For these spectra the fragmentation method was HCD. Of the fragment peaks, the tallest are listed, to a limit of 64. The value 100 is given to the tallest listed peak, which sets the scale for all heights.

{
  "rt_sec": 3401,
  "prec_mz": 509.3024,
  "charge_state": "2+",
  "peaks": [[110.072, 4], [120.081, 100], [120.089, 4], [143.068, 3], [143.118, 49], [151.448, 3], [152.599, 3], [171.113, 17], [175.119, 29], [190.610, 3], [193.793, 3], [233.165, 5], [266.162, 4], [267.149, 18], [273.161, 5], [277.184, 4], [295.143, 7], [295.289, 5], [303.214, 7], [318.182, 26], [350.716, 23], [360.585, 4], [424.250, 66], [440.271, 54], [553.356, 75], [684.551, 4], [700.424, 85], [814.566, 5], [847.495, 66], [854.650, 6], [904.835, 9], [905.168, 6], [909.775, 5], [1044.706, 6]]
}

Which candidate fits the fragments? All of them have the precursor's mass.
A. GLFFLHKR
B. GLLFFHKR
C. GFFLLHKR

GLFFLHKR, option A. Matched b and y ions per candidate: 11 for A, 6 for B and 5 for C.

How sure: 99%
Fragment matches: imm. F (120.081), y5 (700.424), y4 (553.356), y6++ (424.250), y6 (847.495), y3 (440.271), a2 (143.118), y1 (175.119), b3 (318.182), y5++ (350.716), internal FF-CO (267.149), b2 (171.113), internal FF (295.143), y2 (303.214), internal HK (266.162), imm. H (110.072), y4++ (277.184)